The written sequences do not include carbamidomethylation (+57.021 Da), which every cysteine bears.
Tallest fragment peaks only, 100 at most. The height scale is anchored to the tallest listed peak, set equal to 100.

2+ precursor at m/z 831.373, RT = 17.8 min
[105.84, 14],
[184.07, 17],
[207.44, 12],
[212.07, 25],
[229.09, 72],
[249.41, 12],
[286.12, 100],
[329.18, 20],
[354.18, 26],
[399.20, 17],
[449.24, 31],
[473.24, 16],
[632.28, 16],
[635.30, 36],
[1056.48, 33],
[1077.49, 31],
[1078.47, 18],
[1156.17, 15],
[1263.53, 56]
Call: NNGLGEGQEQGESTNK - 0.90
Matched intensity: 68%
Cleavages seen: 6 of 15
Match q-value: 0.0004
Order not fixed by the main ion series: G5-E6, G7-Q10, G11-E12, S13-K16
Ions assigned:
212.07,b2-NH3
229.09,b2
286.12,b3
399.20,b4
449.24,y4
632.28,y12 2+
635.30,y6
1077.49,y10
1263.53,y12

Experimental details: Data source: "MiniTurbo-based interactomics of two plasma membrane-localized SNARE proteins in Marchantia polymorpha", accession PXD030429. The sample was taken from Marchantia polymorpha. For digestion, trypsin was used. The peptide ions were fragmented by HCD; the mass spectrometer was Q Exactive.